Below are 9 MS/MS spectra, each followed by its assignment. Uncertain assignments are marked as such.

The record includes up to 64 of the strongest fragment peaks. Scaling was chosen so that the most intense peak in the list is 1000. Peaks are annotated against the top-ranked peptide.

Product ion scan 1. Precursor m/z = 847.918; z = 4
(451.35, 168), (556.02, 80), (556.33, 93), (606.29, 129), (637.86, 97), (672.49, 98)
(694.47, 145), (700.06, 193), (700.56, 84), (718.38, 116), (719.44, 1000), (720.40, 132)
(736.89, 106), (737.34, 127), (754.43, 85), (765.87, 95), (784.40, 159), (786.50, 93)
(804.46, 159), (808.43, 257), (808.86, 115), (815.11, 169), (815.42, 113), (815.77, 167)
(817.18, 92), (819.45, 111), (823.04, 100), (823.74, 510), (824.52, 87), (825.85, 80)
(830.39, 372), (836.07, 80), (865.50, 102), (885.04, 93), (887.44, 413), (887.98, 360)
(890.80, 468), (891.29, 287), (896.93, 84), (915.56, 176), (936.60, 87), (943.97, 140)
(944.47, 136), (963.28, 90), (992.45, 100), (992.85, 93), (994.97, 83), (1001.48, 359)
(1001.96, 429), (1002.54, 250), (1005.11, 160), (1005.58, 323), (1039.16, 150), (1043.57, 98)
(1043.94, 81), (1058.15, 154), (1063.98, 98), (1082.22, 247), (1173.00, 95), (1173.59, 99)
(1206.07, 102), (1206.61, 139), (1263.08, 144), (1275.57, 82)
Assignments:
- 606.29: b3
- 672.49: y9^2
- 719.44: b4
- 720.40: b4 iso1
- 808.43: y4 or b12^2
- 865.50: y5
- 887.44: y13^2
- 915.56: b6
- 943.97: y14^2
- 1001.96: y15^2
- 1058.15: y16^2
- 1173.00: y18^2
- 1206.07: b19^2
Call: [TMTpro]-DGELPVEDDIDLSDVELDDLGK[TMTpro]DEL, carrying a sodium ion in place of a proton (+21.982 Da) at an undetermined site - fairly confident, 90%
Protein match: Protein disulfide-isomerase A6 (PDIA6, Q15084)
Taxon: Homo sapiens

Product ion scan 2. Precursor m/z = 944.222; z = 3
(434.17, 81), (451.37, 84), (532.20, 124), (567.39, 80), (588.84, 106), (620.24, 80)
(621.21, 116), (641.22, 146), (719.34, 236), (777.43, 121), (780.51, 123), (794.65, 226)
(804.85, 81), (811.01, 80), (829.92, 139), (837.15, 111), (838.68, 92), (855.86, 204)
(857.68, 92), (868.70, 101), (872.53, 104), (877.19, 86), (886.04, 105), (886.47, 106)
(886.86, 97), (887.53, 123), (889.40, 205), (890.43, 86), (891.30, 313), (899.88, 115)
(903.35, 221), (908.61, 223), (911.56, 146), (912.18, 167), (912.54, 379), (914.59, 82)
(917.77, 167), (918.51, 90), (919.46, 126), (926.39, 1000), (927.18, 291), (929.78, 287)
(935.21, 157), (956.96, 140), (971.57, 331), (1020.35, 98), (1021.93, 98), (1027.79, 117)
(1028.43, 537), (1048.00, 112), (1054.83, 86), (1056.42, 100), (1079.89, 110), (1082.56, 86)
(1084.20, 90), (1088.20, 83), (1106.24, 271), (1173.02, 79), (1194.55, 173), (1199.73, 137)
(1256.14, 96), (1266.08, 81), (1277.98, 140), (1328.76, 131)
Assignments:
- 434.17: y3
- 620.24: y4
- 719.34: y5
- 886.04: b12^2
- 889.40: y7 or b4
- 926.39: b13-H2O^2
- 971.57: b14^2 or y17^2
- 1027.79: b15^2
- 1056.42: b16^2
Call: [TMTpro]-VLWWSILQTLILVAIGVWQMR selected as M+1 - leaning, 70%

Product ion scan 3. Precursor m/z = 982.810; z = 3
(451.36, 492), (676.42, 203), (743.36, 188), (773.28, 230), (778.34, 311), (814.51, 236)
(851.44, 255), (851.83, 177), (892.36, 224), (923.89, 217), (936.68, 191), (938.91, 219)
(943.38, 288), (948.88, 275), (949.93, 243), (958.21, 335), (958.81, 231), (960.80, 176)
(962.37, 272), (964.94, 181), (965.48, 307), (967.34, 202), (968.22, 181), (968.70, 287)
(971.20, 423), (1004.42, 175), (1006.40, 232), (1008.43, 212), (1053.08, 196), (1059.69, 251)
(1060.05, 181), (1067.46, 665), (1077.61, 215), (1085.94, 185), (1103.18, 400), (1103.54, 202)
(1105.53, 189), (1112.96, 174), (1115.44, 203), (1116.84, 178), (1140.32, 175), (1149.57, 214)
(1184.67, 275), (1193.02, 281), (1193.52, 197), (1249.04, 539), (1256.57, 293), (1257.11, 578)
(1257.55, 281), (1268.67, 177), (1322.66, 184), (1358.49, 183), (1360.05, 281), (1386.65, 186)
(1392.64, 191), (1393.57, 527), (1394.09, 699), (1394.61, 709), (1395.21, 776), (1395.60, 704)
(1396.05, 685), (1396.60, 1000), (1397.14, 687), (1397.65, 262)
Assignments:
- 451.36: y1
- 743.36: y3
- 778.34: y10^2
- 814.51: y4
- 851.44: b5
- 892.36: y12^2
- 965.48: y5
- 1067.46: b16^2
- 1077.61: y6-NH3
- 1105.53: y16^2
- 1249.04: b19^2
- 1256.57: y19^2
- 1392.64: b10
Call: [TMTpro]-MTLSNPSELDELMSEEAYEK[TMTpro] with a sodium ion in place of a proton (+21.982 Da); the site is not settled - tentative, 40%

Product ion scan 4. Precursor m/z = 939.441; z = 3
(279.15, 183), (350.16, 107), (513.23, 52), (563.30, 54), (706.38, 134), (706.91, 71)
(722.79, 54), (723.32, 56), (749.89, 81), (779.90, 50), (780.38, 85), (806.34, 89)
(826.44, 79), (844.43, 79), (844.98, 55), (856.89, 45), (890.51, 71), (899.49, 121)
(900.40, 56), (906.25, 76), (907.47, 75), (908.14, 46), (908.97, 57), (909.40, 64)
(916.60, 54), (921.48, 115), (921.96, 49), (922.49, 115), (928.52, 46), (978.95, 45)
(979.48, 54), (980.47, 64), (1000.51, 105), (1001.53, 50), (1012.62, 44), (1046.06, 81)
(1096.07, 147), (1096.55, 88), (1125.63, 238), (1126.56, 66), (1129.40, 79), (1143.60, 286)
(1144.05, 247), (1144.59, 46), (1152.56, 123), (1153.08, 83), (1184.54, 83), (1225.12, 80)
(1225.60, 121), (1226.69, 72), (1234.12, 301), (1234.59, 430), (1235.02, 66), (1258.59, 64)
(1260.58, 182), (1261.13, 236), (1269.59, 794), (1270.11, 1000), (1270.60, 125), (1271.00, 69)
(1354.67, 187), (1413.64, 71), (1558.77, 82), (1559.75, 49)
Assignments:
- 279.15: y2
- 350.16: y3
- 513.23: y4
- 706.38: b10^2
- 780.38: b11^2
- 844.43: b12^2
- 899.49: y8
- 900.40: y8 iso1
- 908.97: b13^2
- 978.95: b15-H2O^2
- 1000.51: y9
- 1001.53: y9 iso1
- 1012.62: b6
- 1096.07: b17^2
- 1125.63: b7
- 1126.56: b7 iso1
- 1129.40: y10
- 1143.60: b18-H2O^2
- 1152.56: b18^2
- 1225.12: b19-H2O^2
- 1226.69: b8
- 1234.12: b19^2
- 1258.59: y11
- 1260.58: b20-H2O^2
- 1269.59: b20^2
- 1354.67: b9
- 1558.77: b11
- 1559.75: b11 iso1
Call: [TMTpro]-AYSQEEITQGFEETGDTLYAPY - fairly confident, 90%
Elemental formula: C120[13C]7H183N25[15N]2O45
Protein match: Retinoic acid-induced protein 3 (GPRC5A, Q8NFJ5)
Taxon: Homo sapiens
Order taken from the database: A1-E6, G15-T17, P21-Y22

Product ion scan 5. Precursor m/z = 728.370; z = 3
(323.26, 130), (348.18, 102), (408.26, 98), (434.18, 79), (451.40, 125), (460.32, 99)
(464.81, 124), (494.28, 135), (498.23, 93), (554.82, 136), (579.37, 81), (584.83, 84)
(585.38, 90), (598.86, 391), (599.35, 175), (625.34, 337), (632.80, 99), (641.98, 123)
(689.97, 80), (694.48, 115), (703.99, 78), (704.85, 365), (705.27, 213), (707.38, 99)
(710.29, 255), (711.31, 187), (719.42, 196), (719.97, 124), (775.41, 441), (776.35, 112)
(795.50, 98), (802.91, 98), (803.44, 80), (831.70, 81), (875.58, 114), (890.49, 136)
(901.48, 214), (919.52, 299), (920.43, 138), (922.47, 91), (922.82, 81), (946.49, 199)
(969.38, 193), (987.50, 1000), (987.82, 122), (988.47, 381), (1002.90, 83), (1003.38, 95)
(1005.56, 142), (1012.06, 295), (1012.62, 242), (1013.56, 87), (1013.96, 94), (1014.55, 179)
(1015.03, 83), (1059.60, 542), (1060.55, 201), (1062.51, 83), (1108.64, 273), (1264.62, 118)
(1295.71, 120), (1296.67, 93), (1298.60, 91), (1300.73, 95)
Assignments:
- 434.18: b1
- 494.28: y10^2
- 598.86: b8^2
- 704.85: b10^2
- 775.41: y8
- 776.35: y8 iso1
- 803.44: b13-H2O^2
- 875.58: y17^2
- 890.49: y9
- 946.49: b6
- 987.50: y10
- 1059.60: b7
- 1060.55: b7 iso1
Call: [TMTpro]-EPNSTILHPN[Deamidated]GGTEQGAR - fairly confident, 85%
Elemental formula: C85[13C]7H148N26[15N]2O33
Protein match: Plasma membrane ascorbate-dependent reductase CYBRD1 (CYBRD1, Q53TN4)
Taxon: Homo sapiens
Order taken from the database: P2-I6, G11-R18

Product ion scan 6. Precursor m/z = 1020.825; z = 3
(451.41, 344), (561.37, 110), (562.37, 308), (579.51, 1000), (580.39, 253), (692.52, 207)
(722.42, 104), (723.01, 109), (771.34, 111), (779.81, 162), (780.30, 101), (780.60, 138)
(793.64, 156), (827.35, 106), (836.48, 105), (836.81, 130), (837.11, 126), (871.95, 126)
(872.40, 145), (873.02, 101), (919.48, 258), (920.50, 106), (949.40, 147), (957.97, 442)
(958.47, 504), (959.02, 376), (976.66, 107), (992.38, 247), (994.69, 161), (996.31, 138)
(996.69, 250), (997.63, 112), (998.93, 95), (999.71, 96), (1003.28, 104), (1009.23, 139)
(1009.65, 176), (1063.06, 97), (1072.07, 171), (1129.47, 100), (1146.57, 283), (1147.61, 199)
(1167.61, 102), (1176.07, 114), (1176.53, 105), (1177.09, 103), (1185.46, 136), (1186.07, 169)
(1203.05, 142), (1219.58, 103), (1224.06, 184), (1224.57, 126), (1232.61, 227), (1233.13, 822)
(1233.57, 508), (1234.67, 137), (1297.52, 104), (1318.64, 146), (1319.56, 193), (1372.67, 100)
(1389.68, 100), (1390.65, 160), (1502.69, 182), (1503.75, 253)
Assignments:
- 451.41: y1
- 562.37: y2-NH3
- 579.51: y2
- 580.39: y2 iso1
- 692.52: y3
- 722.42: y10^2
- 793.64: y4
- 836.81: y12^2
- 871.95: y13^2
- 919.48: b8
- 920.50: b8 iso1
- 957.97: y15^2
- 1146.57: b10
- 1147.61: b10 iso1
- 1176.07: b22-H2O^2
- 1232.61: b23-H2O^2
- 1318.64: b12
- 1389.68: b13
- 1502.69: b14
Call: LLEDGEDFNLGDALDSSNSM[Oxidation]QTIQK[TMTpro] - fairly confident, 90%
Elemental formula: C122[13C]7H207N31[15N]2O50S
Protein match: Keratin, type I cytoskeletal 18 (KRT18, P05783)
Taxon: Homo sapiens
Order taken from the database: L1-F8, N9-L10, G11-D12, S16-Q21

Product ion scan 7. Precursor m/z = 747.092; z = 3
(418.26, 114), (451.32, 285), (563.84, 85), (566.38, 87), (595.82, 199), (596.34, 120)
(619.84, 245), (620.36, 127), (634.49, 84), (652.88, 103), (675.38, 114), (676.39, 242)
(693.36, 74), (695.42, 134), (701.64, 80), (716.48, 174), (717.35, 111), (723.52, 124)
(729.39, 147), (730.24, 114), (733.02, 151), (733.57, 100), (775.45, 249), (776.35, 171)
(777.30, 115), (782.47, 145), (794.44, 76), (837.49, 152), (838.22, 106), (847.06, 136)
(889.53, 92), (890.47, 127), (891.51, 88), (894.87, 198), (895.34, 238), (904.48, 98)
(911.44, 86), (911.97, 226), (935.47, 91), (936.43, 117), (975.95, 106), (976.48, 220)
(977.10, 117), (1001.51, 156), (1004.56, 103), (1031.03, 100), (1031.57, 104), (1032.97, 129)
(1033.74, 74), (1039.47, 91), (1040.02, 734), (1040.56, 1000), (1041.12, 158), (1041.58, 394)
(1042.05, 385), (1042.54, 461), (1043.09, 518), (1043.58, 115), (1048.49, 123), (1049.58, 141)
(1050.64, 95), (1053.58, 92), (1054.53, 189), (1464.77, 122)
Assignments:
- 418.26: b1
- 451.32: y1
- 566.38: y2
- 619.84: y8^2
- 676.39: b3
- 733.02: y10^2
- 775.45: b4
- 782.47: y11^2
- 837.49: b12^2
- 847.06: y12^2
- 895.34: b13^2
- 911.97: y13^2
- 1001.51: b6
- 1464.77: y10
Call: [TMTpro]-IEEVPELPLVVEDK[TMTpro] with a sodium ion in place of a proton (+21.982 Da); the site is not settled - fairly confident, 90%
Protein match: Large ribosomal subunit protein uL4 (RPL4, P36578)
Taxon: Homo sapiens

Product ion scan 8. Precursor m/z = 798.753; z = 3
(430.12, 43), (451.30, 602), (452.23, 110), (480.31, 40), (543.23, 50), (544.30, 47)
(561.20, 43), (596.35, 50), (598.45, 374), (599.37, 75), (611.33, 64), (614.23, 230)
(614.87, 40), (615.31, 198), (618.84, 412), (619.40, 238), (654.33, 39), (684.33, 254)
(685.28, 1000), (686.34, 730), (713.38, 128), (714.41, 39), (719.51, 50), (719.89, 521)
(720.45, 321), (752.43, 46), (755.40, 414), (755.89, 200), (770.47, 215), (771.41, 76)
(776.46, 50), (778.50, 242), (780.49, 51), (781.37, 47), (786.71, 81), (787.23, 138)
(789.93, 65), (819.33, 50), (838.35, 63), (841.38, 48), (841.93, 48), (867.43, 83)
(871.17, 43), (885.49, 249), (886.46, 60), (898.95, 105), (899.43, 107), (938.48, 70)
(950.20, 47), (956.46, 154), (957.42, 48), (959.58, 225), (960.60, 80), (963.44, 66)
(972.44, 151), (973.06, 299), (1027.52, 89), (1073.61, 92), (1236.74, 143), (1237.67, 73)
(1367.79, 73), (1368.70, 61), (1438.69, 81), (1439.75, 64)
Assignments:
- 451.30: y1
- 452.23: y1 iso1
- 598.45: y2
- 599.37: y2 iso1
- 618.84: b8^2
- 684.33: b9^2
- 713.38: y3
- 714.41: y3 iso1
- 719.89: b10^2
- 752.43: y4-H2O
- 755.40: b11^2
- 770.47: y4
- 771.41: y4 iso1
- 841.38: b13^2
- 867.43: y5-H2O
- 885.49: y5
- 886.46: y5 iso1
- 899.43: b14^2
- 938.48: y6-H2O
- 956.46: y6
- 957.42: y6 iso1
- 959.58: b6
- 960.60: b6 iso1
- 963.44: b15-H2O^2
- 972.44: b15^2
- 1027.52: y7
- 1073.61: b7
- 1236.74: b8
- 1237.67: b8 iso1
- 1367.79: b9
- 1368.70: b9 iso1
- 1438.69: b10
- 1439.75: b10 iso1
Call: [TMTpro]-LN[Deamidated]LEAINYMAADGDFK[TMTpro] - fairly confident, 90%
Elemental formula: C95[13C]14H170N20[15N]4O33S
Protein match: Galectin-1 (LGALS1, P09382)
Taxon: Homo sapiens
Order taken from the database: L1-I6

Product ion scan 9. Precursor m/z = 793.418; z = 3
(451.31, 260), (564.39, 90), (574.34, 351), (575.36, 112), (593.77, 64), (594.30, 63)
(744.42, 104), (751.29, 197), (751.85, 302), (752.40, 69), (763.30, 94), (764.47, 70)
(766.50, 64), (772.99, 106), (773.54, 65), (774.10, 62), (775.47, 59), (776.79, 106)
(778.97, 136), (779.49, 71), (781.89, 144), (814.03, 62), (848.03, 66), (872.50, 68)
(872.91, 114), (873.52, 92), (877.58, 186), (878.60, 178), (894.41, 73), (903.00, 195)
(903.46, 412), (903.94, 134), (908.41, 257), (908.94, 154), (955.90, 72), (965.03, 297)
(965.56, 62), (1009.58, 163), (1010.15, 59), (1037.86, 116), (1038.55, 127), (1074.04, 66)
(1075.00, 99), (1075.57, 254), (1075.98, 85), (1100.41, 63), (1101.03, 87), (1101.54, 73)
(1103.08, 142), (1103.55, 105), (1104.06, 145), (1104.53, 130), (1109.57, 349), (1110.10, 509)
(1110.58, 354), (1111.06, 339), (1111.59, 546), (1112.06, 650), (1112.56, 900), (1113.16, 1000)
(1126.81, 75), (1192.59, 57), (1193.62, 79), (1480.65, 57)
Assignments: -
Call: unidentified

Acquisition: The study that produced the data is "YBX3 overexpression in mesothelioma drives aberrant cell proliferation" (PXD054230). The sample was sourced from Homo sapiens. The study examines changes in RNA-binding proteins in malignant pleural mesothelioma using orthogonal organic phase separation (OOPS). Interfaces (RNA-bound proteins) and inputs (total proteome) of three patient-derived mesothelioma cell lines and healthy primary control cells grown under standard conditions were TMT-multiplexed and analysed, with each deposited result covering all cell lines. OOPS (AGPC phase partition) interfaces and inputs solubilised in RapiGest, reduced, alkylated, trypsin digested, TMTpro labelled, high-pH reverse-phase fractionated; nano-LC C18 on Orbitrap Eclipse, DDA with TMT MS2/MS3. Sample conditions: material: cultured cells; mixed conditions: mesothelioma patient-derived cell lines 7T, 8T, 13T and healthy primary control cells. enzyme=trypsin. These are CID spectra. The fragment scans are low resolution (about ±0.5 m/z).